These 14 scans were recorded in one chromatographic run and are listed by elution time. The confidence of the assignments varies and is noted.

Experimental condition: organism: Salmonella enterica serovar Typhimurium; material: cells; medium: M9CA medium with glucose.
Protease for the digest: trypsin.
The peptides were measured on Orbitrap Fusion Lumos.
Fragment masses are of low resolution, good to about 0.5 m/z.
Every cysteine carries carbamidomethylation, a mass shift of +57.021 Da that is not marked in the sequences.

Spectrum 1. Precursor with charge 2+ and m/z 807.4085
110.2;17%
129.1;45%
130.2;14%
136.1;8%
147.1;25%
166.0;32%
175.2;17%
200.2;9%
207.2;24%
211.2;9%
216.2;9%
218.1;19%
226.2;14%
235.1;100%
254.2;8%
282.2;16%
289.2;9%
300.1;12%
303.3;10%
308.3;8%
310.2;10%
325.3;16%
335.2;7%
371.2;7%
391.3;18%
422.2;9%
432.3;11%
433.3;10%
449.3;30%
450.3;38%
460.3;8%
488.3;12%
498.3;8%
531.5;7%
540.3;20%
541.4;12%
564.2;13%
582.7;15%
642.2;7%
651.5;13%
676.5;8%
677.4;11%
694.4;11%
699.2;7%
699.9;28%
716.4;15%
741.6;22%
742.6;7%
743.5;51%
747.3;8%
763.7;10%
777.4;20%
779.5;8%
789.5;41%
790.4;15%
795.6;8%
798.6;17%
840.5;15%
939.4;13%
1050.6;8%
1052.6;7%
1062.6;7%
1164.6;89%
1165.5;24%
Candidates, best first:
1. SKPHPQVYLDCAAK: near certain
Precursor mass error: -0.4 ppm | Observed mass: 1612.802 Da
Assigned peaks:
110.2 imm H
129.1 y1-H2O
136.1 imm Y
147.1 y1
216.2 b2
218.1 y2
289.2 y3
422.2 a4
432.3 b4-H2O
449.3 y4
450.3 b4
460.3 b8-H2O^2
564.2 y5
582.7 y10^2
642.2 y11-H2O^2
651.5 y11^2
677.4 y6
699.9 y12^2
798.6 prec-H2O^2
840.5 y7
939.4 y8
1050.6 b9
1164.6 y10

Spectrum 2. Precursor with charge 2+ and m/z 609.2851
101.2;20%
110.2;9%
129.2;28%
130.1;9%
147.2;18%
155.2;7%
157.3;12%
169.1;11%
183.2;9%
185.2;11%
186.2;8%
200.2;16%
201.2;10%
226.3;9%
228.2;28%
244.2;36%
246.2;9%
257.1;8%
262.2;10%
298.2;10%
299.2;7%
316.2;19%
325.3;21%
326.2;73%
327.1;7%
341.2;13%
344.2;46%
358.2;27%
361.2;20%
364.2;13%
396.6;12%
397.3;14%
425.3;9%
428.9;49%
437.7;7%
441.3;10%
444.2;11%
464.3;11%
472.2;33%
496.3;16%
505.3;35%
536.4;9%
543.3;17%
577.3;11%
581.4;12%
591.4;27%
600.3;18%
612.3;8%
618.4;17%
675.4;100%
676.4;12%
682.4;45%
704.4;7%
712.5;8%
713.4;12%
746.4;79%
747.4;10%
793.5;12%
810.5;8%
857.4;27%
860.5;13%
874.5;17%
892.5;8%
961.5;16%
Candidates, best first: not identified
Observed mass: 1216.556 Da

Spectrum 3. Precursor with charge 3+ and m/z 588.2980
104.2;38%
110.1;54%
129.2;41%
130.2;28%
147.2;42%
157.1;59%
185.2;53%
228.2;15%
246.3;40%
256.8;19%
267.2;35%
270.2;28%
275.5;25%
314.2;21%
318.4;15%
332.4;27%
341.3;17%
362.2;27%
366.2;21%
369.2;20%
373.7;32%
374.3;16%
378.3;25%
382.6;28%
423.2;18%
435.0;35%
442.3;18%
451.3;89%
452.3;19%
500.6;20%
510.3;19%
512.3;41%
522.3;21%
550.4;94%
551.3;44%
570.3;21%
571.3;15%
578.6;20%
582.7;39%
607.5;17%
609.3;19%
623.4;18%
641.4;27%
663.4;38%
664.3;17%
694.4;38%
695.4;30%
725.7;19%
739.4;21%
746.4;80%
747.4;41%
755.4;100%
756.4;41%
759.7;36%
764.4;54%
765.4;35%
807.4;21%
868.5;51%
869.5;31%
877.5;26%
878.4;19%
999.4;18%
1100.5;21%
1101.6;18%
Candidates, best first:
1. (+26)-SAEHVLTMLNEHEVK: likely
Observed mass: 1761.872 Da
Assigned peaks:
104.2 imm M
110.1 imm H
129.2 y1-H2O
147.2 y1
157.1 a2
185.2 b2
228.2 y2-H2O
246.3 y2
256.8 y4^2
314.2 b3
332.4 b6^2
378.3 y6^2
382.6 b7^2
423.2 a4
435.0 y7^2
451.3 b4
452.3 b4 iso1
500.6 y8^2
512.3 y4
522.3 a5
550.4 b5
551.3 b5 iso1
582.7 prec-H2O^3
607.5 y10^2
623.4 y5-H2O
641.4 y5
663.4 b6
664.3 b6 iso1
725.7 y12^2
755.4 y6
756.4 y6 iso1
759.7 b13^2
764.4 b7
765.4 b7 iso1
868.5 y7
869.5 y7 iso1
877.5 b8-H2O
999.4 y8
1100.5 y9
1101.6 y9 iso1

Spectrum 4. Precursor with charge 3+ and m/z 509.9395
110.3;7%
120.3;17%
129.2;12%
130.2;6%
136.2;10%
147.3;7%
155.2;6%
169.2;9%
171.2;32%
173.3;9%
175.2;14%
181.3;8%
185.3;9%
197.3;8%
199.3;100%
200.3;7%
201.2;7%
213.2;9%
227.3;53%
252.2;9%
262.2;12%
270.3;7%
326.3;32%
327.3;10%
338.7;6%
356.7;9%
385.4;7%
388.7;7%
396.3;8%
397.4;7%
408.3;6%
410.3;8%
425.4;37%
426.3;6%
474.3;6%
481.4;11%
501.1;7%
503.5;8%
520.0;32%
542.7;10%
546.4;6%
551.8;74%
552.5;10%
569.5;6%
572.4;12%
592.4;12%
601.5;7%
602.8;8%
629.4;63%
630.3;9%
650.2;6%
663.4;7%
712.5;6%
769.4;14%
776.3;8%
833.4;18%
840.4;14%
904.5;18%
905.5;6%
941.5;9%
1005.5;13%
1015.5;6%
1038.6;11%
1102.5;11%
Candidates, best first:
1. LIVVPTAGM(ox)GFYSR via the M+1 peak: near certain
Observed mass: 1526.797 Da (M+1 peak)
Assigned peaks:
120.3 imm F
136.2 imm Y
175.2 y1
199.3 a2
213.2 y3^2 or b4^2
227.3 b2
262.2 y2
326.3 b3
388.7 y6^2
425.4 b4 or y3
503.5 y9^2
551.8 y10^2 or b11^2
572.4 y4
592.4 y11-H2O^2
601.5 y11^2
629.4 y5
630.3 y5 iso1
776.3 y6
833.4 y7
904.5 y8
905.5 y8 iso1
1005.5 y9
1102.5 y10

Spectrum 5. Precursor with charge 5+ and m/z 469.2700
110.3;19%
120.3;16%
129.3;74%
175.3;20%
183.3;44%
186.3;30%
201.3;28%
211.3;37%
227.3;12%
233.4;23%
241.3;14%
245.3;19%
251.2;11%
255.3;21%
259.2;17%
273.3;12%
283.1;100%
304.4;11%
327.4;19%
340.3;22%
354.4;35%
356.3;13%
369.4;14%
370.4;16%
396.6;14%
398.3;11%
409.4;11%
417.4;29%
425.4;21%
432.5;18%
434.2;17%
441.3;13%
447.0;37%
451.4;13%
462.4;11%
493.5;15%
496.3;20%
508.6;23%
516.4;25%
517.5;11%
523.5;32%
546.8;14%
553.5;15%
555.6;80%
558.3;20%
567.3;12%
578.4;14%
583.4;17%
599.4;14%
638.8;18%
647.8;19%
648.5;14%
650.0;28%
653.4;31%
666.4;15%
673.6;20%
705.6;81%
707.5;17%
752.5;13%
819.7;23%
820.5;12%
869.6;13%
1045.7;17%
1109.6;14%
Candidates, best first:
1. LPGKPLVDIN(deam)GKPM(ox)IVHVLER: very likely
Precursor mass error: -2.4 ppm | Observed mass: 2341.314 Da
Assigned peaks:
110.3 imm H
175.3 y1
183.3 a2
211.3 b2
304.4 y2
327.4 y5^2
417.4 y3
493.5 b5
516.4 y4
517.5 y4 iso1
553.5 b11^2
555.6 y9^2
653.4 y5
705.6 b7 or y12^2
752.5 y6
819.7 y14^2
1109.6 y9

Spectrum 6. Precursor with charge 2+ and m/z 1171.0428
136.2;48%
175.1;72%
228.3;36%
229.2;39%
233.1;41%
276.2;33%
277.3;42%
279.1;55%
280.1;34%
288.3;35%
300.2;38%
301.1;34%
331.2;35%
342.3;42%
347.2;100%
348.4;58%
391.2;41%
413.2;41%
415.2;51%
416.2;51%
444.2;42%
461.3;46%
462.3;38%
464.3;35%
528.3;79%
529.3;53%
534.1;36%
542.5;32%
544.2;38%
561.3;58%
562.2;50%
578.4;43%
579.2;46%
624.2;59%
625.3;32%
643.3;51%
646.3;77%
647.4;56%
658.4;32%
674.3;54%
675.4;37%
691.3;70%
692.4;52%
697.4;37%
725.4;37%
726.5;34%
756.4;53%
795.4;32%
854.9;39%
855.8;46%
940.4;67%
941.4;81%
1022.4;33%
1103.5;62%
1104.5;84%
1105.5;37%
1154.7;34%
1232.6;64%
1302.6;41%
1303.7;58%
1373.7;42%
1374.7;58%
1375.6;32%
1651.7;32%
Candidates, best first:
1. YDANN(deam)IYLAAQYSQTYNATR: toss-up
2. YDAN(deam)NIYLAAQYSQTYNATR: long shot
3. YDANNIYLAAQYSQTYN(deam)ATR: long shot
4. YDANNIYLAAQ(deam)YSQTYNATR: long shot
These differ only in where the modification sits.
Observed mass: 2340.071 Da
Assigned peaks for the leading candidate:
175.1 y1
276.2 y2
279.1 b2
347.2 y3
461.3 y4
464.3 b4
579.2 b5
624.2 y5
625.3 y5 iso1
674.3 b6-H2O
725.4 y6
940.4 y8
1022.4 b9-NH3
1103.5 y9
1302.6 y11
1373.7 y12

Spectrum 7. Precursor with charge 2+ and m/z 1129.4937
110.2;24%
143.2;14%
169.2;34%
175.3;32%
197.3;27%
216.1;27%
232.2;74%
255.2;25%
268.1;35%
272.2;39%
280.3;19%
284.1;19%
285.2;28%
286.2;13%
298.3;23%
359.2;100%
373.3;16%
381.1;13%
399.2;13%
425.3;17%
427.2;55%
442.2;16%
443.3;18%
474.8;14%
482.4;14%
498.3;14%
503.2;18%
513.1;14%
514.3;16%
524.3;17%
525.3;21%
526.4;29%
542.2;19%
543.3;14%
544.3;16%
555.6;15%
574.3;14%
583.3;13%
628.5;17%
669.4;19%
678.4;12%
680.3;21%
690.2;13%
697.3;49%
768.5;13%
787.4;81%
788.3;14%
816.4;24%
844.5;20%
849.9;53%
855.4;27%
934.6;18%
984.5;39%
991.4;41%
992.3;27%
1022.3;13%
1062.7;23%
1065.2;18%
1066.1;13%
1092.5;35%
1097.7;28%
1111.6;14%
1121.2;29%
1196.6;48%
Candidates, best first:
1. NTGTSVHFW(diox)PDESFFDSPR: very likely
Precursor mass error: +0.7 ppm | Observed mass: 2256.973 Da
Assigned peaks:
110.2 imm H
175.3 y1
216.1 b2
255.2 b3-H2O or y2-NH3
272.2 y2
359.2 y3
443.3 b5-H2O
542.2 b6-H2O
669.4 a7
680.3 b7-NH3
697.3 b7
768.5 y6
816.4 a8
844.5 b8
849.9 y13^2
855.4 y7
984.5 y8
1196.6 y10

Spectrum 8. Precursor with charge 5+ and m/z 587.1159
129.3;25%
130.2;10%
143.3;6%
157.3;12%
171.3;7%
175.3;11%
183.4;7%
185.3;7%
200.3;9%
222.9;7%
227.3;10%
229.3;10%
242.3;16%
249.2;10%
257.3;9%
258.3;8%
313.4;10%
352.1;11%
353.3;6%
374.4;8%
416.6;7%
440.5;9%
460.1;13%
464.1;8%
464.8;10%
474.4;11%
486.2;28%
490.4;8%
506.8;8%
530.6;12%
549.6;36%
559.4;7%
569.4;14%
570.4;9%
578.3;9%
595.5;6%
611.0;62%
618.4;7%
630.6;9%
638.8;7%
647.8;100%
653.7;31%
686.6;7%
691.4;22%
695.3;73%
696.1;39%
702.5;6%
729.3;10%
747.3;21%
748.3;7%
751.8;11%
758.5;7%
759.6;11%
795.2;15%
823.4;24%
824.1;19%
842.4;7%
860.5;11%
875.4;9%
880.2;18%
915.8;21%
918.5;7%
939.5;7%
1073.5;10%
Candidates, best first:
1. M(ox)TLQQEIIQALGAKPHINPEEEIRR via the M+1 peak: near certain
Observed mass: 2930.543 Da (M+1 peak)
Assigned peaks:
175.3 y1
222.9 y3^2
249.2 b2
464.8 y7^2
490.4 b4
506.8 y12^3
530.6 y13^3
549.6 y14^3
578.3 y9^2
611.0 y16^3
618.4 b5
630.6 b17^3
653.7 y17^3
691.4 y18^3
695.3 y11^2
702.5 y5
729.3 b6-H2O
747.3 b6
748.3 b6 iso1
759.6 y12^2
795.2 y13^2
823.4 y14^2
842.4 b7-H2O
860.5 b7
880.2 y15^2
915.8 y16^2

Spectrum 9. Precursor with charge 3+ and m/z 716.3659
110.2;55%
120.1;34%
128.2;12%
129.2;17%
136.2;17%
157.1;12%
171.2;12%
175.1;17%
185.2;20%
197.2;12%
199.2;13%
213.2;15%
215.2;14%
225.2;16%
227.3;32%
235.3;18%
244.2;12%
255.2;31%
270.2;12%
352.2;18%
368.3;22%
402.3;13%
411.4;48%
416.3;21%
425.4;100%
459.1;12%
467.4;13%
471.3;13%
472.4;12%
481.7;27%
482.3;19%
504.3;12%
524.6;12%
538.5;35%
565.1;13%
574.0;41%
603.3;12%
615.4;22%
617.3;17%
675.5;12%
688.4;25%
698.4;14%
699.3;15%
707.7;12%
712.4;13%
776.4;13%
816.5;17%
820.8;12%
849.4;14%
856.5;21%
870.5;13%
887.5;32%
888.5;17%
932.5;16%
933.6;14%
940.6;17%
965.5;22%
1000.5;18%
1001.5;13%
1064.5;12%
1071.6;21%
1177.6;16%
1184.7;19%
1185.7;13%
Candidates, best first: no peptide assigned
Observed mass: 2146.076 Da

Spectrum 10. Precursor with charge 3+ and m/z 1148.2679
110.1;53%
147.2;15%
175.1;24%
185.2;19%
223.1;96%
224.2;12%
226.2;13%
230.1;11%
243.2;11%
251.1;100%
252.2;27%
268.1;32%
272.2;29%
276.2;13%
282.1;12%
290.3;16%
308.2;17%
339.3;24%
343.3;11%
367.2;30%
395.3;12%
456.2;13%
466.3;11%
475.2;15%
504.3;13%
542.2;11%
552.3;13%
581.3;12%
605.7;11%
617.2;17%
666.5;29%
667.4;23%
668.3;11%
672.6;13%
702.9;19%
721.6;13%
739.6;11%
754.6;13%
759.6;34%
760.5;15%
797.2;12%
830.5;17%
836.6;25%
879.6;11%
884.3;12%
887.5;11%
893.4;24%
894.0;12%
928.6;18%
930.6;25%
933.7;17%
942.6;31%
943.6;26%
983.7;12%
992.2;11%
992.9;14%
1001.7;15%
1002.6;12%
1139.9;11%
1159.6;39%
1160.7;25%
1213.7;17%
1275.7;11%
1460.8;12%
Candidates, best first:
1. HLGPYNDKGHLGDLPGLVVNADGTATYPLLAPR via the M+1 peak: very likely
Observed mass: 3441.782 Da (M+1 peak)
Assigned peaks:
110.1 imm H
175.1 y1
223.1 a2
251.1 b2
272.2 y2
290.3 b3-H2O
308.2 b3
343.3 y3
456.2 y4
666.5 y6
702.9 b13^2
759.6 b14^2
797.2 b7
836.6 b16^2
893.4 b17^2
930.6 y8
933.7 b18-H2O^2
942.6 b18^2
992.2 b19^2
1001.7 y9
1002.6 y9 iso1
1159.6 y11
1160.7 y11 iso1

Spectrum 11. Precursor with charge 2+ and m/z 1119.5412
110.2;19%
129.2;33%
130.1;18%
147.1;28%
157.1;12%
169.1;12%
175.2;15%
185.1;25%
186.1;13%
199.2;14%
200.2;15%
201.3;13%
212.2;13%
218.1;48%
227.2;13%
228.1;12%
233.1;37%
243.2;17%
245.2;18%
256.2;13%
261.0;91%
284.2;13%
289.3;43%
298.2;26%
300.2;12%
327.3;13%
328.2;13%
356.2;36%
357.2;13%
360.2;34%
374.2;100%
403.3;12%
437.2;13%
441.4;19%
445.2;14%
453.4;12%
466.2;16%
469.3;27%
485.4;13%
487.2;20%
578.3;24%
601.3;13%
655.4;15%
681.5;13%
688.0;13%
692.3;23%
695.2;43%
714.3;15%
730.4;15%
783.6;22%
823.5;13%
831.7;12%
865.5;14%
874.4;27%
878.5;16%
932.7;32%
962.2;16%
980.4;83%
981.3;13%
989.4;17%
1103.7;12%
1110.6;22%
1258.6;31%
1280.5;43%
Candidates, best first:
1. EMLIADGIDPNELLNSMAAAK with a sodium ion in place of a proton (+21.982 Da); the site is not settled: very likely
Observed mass: 2237.068 Da
Assigned peaks:
129.2 y1-H2O
147.1 y1
200.2 y2-H2O
218.1 y2
233.1 a2
261.0 b2
289.3 y3
356.2 b3-H2O
360.2 y4
374.2 b3
469.3 b4-H2O
487.2 b4
578.3 y6
692.3 y7
730.4 b7
783.6 y15^2
932.7 y18^2
980.4 b9
981.3 b9 iso1
1110.6 prec-H2O^2
1258.6 y12

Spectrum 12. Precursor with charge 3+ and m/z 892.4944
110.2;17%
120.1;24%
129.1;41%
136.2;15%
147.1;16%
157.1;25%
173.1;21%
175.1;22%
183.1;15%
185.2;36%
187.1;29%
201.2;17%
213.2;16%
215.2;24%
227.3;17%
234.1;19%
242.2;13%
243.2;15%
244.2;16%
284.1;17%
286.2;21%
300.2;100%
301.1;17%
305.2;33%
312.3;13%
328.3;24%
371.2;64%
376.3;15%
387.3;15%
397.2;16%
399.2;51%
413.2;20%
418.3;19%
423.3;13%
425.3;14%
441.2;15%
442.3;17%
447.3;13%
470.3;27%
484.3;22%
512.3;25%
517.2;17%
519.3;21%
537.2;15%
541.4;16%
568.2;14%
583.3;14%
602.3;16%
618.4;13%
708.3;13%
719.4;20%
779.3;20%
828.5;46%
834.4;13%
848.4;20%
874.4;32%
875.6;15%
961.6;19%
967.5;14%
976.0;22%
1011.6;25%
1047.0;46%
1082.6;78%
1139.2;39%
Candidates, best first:
1. LADVLAAANARAEKINALETVTIASK + a sodium ion in place of a proton (+21.982 Da) (site open): very likely
Observed mass: 2674.461 Da
Assigned peaks:
129.1 y1-H2O
147.1 y1
157.1 a2
185.2 b2
234.1 y2
300.2 b3
305.2 y3
371.2 a4
399.2 b4
418.3 y4
484.3 a5
512.3 b5
519.3 y5
583.3 b6
618.4 y6
719.4 y7
848.4 y8
961.6 y9
976.0 y18^2
1011.6 y19^2
1047.0 y20^2
1082.6 y21^2
1139.2 y22^2

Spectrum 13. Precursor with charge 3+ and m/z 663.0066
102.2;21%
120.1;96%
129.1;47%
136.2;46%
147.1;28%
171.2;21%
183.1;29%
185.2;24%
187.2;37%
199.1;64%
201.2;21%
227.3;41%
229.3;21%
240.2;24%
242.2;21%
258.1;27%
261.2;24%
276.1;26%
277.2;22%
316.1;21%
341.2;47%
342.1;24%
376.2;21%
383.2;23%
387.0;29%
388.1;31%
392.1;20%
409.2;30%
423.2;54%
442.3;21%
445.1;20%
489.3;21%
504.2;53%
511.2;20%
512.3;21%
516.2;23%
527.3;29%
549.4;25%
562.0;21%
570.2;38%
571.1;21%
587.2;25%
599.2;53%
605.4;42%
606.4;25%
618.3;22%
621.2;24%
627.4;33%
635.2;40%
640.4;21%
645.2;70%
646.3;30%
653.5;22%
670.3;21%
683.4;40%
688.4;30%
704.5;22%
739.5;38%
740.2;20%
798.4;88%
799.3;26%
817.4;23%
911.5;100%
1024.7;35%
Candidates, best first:
1. (ac)-ALNYTTEQILDLFFEK: very likely
Precursor mass error: -0.3 ppm | Observed mass: 1985.998 Da
Assigned peaks:
120.1 imm F
129.1 y1-H2O
136.2 imm Y
147.1 y1
199.1 a2
227.3 b2
258.1 y2-H2O
276.1 y2
341.2 b3
423.2 y3
504.2 b4
570.2 y4
587.2 b5-H2O
605.4 b5
683.4 y5
798.4 y6
799.3 y6 iso1
817.4 b7-H2O
911.5 y7
1024.7 y8

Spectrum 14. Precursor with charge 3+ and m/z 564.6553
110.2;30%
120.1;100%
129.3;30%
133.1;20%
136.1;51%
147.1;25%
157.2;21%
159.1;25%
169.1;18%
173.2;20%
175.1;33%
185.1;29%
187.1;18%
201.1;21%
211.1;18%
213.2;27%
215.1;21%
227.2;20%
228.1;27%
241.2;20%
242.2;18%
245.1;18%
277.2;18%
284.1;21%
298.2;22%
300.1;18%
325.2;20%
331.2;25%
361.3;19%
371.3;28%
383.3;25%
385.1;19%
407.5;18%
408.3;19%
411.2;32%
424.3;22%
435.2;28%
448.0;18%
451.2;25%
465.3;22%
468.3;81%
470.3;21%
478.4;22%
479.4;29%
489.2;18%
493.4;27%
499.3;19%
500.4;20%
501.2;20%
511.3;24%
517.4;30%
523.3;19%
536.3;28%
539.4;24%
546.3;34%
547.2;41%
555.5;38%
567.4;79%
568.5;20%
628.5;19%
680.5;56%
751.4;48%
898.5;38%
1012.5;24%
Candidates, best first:
1. (+26)-TLGIGVINFAYWLAK: very likely
Precursor mass error: -0.4 ppm | Observed mass: 1690.944 Da
Assigned peaks:
120.1 imm F
136.1 imm Y
147.1 y1
159.1 imm W
201.1 y2-NH3
213.2 a2
241.2 b2
298.2 b3
331.2 y3
383.3 a4
411.2 b4
468.3 b5
499.3 y4-H2O
517.4 y4
539.4 a6
567.4 b6
568.5 b6 iso1
680.5 y5 or b7
751.4 y6
898.5 y7
1012.5 y8 or b10